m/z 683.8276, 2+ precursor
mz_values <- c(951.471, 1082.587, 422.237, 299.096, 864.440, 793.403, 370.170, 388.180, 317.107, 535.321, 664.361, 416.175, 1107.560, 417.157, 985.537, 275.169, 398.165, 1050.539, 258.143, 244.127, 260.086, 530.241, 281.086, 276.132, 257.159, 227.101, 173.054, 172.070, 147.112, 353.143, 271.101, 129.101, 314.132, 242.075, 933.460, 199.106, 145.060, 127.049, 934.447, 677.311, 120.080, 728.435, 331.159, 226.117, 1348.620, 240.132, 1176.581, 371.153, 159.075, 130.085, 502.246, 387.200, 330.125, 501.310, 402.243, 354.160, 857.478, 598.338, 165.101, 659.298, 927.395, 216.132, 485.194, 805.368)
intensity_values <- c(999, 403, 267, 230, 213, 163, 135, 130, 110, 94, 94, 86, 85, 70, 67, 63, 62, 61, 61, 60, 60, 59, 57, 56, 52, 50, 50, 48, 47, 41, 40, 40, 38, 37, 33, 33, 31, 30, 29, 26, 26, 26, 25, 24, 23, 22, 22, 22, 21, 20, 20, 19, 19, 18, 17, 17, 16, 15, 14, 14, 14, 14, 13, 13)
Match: GDSGVSAEEIFQK
Assignment confidence: 99%
Molecular formula: C58H91N15O23; Monoisotopic mass: 1365.6412 Da; Mass error: -0.4 ppm; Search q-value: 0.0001; Residues the ladder does not order: G1-D2
Matched peaks:
147.11  y1+
275.17  y2+
422.24  y3+
535.32  y4+
664.36  y5+
793.40  y6+
864.44  y7+
951.47  y8+
1050.54  y9+
1107.56  y10+
173.05  b2+
260.09  b3+
317.11  b4+
416.18  b5+
129.10  y1-H2O+
130.09  y1-NH3+
257.16  y2-H2O+
258.14  y2-NH3+
933.46  y8-H2O+
934.45  y8-NH3+
1176.58  y11-H2O+
242.08  b3-H2O+
299.10  b4-H2O+
398.17  b5-H2O+
485.19  b6-H2O+
927.40  b10-H2O+
145.06  a2+
388.18  a5+
159.08  int SA
226.12  int SGV-H2O
244.13  int SGV
276.13  int FQ
330.13  int AEE
331.16  int SGVS
417.16  int SAEE
120.08  immonium F

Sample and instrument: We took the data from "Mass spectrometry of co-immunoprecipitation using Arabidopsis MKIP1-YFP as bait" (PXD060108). Sampled organism(s): Arabidopsis thaliana. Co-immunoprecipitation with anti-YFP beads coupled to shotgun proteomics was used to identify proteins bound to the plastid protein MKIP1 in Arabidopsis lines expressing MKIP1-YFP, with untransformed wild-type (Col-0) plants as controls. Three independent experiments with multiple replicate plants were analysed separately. Recorded for this sample: strain: Col-0; extract: anti-YFP co-immunoprecipitate. The proteins underwent trypsin digestion. Spectra were acquired on Q Exactive. Note that fragments of known charge are reported as if singly charged.